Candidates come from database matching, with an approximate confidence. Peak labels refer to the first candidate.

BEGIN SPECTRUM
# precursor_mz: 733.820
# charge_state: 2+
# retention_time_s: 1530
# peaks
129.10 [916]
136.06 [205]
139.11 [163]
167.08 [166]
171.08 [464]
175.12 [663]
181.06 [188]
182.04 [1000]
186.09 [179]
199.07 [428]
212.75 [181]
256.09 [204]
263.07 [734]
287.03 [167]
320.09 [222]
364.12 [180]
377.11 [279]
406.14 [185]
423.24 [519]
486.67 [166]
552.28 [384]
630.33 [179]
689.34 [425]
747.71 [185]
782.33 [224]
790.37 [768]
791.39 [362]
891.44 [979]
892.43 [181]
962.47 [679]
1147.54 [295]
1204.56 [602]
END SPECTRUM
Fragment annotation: y1 +R at 175.12; y3 +FT at 423.24; y4 +E at 552.28; y5 +H at 689.34; y6 +T at 790.37; y7 +T at 891.44; y8 +A at 962.47; y10 +GQ at 1147.54; y11 +G at 1204.56; b2 +DM[+15.9949] at 263.07; b3 +G at 320.09; b4 +G at 377.11; b2-CH4SO at 199.07; b3-CH4SO at 256.09; int. GQ at 186.09
Best candidate: DM[+15.9949]GGQATTHEFTR (very strong)
Mods: oxidation on M2
Observed mass: 1465.625 Da

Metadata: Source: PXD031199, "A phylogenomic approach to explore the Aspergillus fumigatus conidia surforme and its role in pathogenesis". Sample conditions: material: conidial surface peptides (trypsin shaving); medium: potato dextrose agar. The enzyme used for digestion was trypsin. MS used: Q Exactive HF.